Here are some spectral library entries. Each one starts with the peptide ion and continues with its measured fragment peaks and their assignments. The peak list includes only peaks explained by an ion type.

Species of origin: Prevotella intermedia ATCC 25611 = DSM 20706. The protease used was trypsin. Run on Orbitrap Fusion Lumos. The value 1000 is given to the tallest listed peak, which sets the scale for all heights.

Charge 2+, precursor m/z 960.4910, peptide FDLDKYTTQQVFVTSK
```text
• 120.080 — 392 imm. F
• 129.102 — 620 y1-H2O
• 130.085 — 110 y1-NH3
• 136.075 — 101 imm. Y
• 147.112 — 258 y1
• 201.123 — 75 int VT
• 216.134 — 96 y2-H2O
• 234.145 — 309 y2
• 235.107 — 178 a2
• 244.129 — 193 int DK
• 247.144 — 103 int VF
• 263.103 — 468 b2
• 335.193 — 1000 y3
• 348.191 — 87 a3
• 376.186 — 94 b3
• 434.260 — 345 y4
• 459.219 — 99 int TTQQ
• 491.214 — 281 b4
• 581.330 — 437 y5
• 619.308 — 99 b5
• 620.795 — 98 b10++
• 621.298 — 100 b10++ M+1
• 670.328 — 122 b11++
• 680.397 — 151 y6
• 715.388 — 105 y12++
• 754.375 — 93 a6
• 764.361 — 235 b6-H2O
• 782.373 — 299 b6
• 936.508 — 115 y8
• 1037.565 — 157 y9
• 1112.523 — 92 b9
• 1138.609 — 386 y10
• 1240.583 — 171 b10
• 1301.671 — 472 y11
```
P(correct): 0.99